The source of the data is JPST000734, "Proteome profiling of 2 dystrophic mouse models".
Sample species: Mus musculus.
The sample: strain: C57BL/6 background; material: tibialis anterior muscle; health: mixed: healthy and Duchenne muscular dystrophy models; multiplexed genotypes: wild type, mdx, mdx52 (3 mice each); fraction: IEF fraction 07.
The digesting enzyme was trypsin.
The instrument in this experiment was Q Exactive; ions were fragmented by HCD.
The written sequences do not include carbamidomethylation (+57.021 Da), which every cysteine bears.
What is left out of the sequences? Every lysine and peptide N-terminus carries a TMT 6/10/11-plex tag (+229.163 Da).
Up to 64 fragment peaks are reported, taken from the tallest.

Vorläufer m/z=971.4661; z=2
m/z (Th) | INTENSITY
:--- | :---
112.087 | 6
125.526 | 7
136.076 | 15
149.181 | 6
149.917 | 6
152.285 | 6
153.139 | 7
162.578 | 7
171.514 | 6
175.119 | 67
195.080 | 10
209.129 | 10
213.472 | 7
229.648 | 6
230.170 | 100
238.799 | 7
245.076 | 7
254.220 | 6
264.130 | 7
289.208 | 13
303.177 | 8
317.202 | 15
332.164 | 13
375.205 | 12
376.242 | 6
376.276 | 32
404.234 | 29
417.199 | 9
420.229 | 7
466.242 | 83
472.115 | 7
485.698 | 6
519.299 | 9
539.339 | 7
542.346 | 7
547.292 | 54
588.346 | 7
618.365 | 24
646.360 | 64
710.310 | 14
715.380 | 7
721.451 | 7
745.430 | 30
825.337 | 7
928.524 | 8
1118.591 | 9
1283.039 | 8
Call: SSE[+14.0157]VVLSGDDEDYQR 90%
Modifications: methylation on E3
Molecular formula: C78[13C]4H129N20[15N]O33
Bond coverage: 10 of 14
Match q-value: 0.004
Protein's organism: Mus musculus
Measured neutral mass: 1940.918 Da
Order taken from the database: L6-D9, E11-D12
Matched peaks: 112.087 = R-17 immonium, 136.076 = Y immonium, 175.119 = y1, 230.170 = whole tag, 245.076 = int. DE, 289.208 = a1, 303.177 = y2, 317.202 = b1, 376.242 = a2, 404.234 = b2, 466.242 = y3, 519.299 = a3, 547.292 = b3, 618.365 = a4, 646.360 = b4, 710.310 = y5, 745.430 = b5, 825.337 = y6